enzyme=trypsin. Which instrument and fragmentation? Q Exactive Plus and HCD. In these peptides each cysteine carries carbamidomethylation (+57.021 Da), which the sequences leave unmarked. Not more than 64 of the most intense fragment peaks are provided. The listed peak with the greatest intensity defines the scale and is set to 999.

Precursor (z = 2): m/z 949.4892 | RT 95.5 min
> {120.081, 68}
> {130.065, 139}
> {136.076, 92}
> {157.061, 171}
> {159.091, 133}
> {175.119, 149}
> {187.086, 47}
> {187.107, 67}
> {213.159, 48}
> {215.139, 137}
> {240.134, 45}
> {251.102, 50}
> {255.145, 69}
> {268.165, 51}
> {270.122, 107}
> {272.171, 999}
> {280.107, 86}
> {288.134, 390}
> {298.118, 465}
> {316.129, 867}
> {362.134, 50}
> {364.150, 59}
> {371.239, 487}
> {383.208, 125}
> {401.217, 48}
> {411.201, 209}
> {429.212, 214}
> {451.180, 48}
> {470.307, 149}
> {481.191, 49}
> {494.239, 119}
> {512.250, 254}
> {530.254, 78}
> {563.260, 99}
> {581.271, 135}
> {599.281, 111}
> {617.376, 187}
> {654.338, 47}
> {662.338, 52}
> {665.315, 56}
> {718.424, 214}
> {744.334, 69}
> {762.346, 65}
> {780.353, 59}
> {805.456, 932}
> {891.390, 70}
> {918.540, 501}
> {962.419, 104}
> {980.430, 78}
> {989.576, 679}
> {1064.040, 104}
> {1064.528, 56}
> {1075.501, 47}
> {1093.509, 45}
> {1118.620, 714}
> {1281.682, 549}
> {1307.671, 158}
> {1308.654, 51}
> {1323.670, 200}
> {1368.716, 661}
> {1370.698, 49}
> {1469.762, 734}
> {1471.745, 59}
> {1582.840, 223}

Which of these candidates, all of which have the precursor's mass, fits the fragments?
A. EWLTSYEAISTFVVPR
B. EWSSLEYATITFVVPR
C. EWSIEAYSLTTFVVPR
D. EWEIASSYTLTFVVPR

EWLTSYEAISTFVVPR, candidate A. Matched b and y ions per candidate: 19 for A, 8 for B, 8 for C and 8 for D.

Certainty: 0.99
Identified fragments:
- imm F, 120.081
- imm Y, 136.076
- imm W, 159.091
- y1, 175.119
- int LT, 215.139
- int SY, 251.102
- y2-NH3, 255.145
- y2, 272.171
- a2, 288.134
- b2-H2O, 298.118
- b2, 316.129
- int YEA, 364.150
- y3, 371.239
- a3, 401.217
- b3-H2O, 411.201
- b3, 429.212
- int SYEA, 451.180
- y4, 470.307
- int TSYE, 481.191
- b4-H2O, 512.250
- b5-H2O, 599.281
- y5, 617.376
- y6, 718.424
- b6-H2O, 762.346
- b6, 780.353
- y7, 805.456
- b7-H2O, 891.390
- y8, 918.540
- b8-H2O, 962.419
- b8, 980.430
- y9, 989.576
- b9-H2O, 1075.501
- b9, 1093.509
- y10, 1118.620
- y11, 1281.682
- y12, 1368.716
- y13, 1469.762
- y14, 1582.840